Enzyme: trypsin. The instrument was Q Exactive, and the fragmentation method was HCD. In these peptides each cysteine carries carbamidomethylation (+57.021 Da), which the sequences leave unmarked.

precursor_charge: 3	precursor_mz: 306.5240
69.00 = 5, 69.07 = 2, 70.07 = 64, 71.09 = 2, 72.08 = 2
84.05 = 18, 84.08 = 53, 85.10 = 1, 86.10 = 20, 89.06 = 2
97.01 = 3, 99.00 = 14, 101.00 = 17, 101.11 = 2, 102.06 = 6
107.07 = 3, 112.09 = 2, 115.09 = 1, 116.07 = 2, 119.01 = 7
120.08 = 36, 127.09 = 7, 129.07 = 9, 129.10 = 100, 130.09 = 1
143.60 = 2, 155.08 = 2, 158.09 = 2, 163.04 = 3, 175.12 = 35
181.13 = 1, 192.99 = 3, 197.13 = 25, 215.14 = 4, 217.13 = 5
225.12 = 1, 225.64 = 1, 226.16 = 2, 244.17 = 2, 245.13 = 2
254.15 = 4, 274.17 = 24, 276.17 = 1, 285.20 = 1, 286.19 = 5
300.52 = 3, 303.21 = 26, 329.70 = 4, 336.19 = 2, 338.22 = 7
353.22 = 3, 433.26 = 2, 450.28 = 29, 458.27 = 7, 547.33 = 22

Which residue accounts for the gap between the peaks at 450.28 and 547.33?
Gap of 97.05 observed, consistent with residue mass 97.05 for proline (P).

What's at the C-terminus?
Arginine, written R.

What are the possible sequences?
EIKPFKR (prob. 99%)

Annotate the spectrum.
imm(P)	70.07
imm(E-18)	84.05
imm(K-17)	84.08
imm(L/I)	86.10
imm(K)	101.11
a1	102.06
imm(R-17)	112.09
imm(F)	120.08
y2-17^2+	143.60
y1-17	158.09
y1	175.12
a2	215.14
y3-17^2+	217.13
b2-18	225.12
y3^2+	225.64
int KP	226.16
int PF	245.13
y4^2+	274.17
int FK	276.17
y2-18	285.20
y2-17	286.19
precursor-18^3+	300.52
y2	303.21
y5-17^2+	329.70
y5^2+	338.22
b3-18	353.22
y3-17	433.26
y3	450.28
y4	547.33

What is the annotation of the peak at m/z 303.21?
The signal at m/z 303.21 is annotated y2: the last 2 residues (KR), charge 1+.